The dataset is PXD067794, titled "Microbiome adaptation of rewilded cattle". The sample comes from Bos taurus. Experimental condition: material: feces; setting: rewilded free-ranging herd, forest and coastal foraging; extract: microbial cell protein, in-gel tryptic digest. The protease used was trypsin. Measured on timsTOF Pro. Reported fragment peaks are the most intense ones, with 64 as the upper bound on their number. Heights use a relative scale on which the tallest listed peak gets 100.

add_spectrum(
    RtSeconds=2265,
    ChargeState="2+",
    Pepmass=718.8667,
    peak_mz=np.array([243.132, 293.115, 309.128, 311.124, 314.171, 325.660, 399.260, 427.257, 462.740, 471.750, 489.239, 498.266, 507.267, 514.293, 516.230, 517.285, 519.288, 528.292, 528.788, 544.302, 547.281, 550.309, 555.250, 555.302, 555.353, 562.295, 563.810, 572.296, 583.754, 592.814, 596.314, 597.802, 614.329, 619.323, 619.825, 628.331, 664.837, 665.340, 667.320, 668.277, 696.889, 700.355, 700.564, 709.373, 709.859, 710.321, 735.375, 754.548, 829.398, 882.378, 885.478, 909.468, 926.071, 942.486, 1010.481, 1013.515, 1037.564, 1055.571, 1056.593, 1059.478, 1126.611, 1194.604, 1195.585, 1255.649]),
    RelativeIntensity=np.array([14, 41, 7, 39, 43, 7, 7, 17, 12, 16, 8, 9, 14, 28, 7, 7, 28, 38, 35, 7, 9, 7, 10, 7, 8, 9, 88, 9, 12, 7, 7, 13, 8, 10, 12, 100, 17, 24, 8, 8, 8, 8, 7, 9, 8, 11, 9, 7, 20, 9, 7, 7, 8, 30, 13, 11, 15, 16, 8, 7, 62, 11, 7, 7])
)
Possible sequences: {"LEALKEGGGSLAEY": "99%"}
Molecular formula: C63H101N15O23
Theoretical neutral mass: 1435.7195 Da
Precursor mass error: -0.4 ppm
Protein: Apolipoprotein A-I (APOA1, P15497)
Protein positions: 201-214
Peptide ends: one end was not made by the enzyme
Residues whose order the peaks leave open: L1-E2, E6-S10
Fragment matches: b2 243.13; y2-H2O 293.12; y2 311.12; b3 314.17; a4 399.26; b4 427.26; b10-H2O(2+) 462.74; b10(2+) 471.75; b11-H2O(2+) 519.29; b11(2+) 528.29; b12-NH3(2+) 555.30; b5 555.35; y11(2+) 562.30; b12(2+) 563.81; y12(2+) 597.80; b13-H2O(2+) 619.32; b13-NH3(2+) 619.83; b13(2+) 628.33; parent-H2O(2+) 709.86; y9 882.38; b10 942.49; y10 1010.48; b11-H2O 1037.56; b11 1055.57; b12 1126.61; y12 1194.60; b13 1255.65